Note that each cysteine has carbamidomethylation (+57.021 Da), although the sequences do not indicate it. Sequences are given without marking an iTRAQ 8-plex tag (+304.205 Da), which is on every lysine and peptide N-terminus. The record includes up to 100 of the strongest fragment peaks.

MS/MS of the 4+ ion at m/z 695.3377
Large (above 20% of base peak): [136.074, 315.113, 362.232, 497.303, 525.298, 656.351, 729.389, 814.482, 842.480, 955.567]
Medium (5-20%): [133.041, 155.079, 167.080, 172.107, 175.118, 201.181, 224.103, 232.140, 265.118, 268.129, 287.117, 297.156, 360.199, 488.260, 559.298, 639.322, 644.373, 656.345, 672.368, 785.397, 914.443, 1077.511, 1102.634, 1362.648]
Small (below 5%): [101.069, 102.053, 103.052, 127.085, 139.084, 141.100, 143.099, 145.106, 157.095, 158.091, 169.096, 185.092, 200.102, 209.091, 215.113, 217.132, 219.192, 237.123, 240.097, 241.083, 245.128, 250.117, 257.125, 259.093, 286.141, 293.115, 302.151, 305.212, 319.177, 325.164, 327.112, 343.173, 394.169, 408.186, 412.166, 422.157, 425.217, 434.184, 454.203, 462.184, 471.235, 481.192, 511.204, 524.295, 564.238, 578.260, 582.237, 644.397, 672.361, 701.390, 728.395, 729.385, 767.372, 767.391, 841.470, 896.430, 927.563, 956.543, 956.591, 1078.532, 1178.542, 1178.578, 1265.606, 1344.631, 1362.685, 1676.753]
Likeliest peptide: GYFGLIFPGCPSTYEEPAQQGR, high
Mods: only the fixed ones
Precursor mass error: -7.5 ppm
Cleavages seen: 18 of 21
Measured neutral mass: 2777.322 Da
Residues whose order the peaks leave open: P8-C10, P11-S12
Ions assigned: 842.480 is b5, 525.298 is b2, 315.113 is PGC internal, 814.482 is a5, 955.567 is b6, 362.232 is b1, 497.303 is a2, 136.074 is Imm-Y, 1362.648 is y12, 672.368 is b3, 785.397 is y7, 914.443 is y8, 559.298 is y5, 488.260 is y4, 297.156 is PAQ internal, 1077.511 is y9, 1102.634 is b7, 360.199 is y3, 268.129 is PST-18 internal, 644.373 is a3, 639.322 is y6-17, 656.345 is y6, 232.140 is y2, 175.118 is y1, 265.118 is TY internal, 158.091 is y1-17, 237.123 is TY-28 internal, 462.184 is FPGC internal, 293.115 is YE internal, 471.235 is y4-17, 1676.753 is y15, 343.173 is y3-17, 425.217 is PAQQ internal, 259.093 is EE internal, 729.385 is b4, 185.092 is PS internal, 767.372 is y7-18, 215.113 is y2-17, 286.141 is PST internal, 302.151 is FPG internal, 200.102 is AQ internal, 896.430 is y8-18, 481.192 is STYE internal, 241.083 is EE-18 internal, 217.132 is FP-28 internal, 927.563 is a6, 412.166 is PGCP internal, 305.212 is cleaved tag, 245.128 is FP internal, 1344.631 is y12-18, 257.125 is QQ internal, 1178.542 is y10, 422.157 is YEE internal

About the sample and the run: The sample was sourced from Arachis hypogaea. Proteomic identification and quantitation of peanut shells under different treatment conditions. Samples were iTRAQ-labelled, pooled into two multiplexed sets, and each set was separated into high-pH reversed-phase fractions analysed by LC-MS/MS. Conditions of this sample: run type: fraction series; material: shell; extract: high-pH reversed-phase peptide fraction; itraq channels: mixed treatment conditions. enzyme=trypsin. Acquisition instrument: TripleTOF 5600.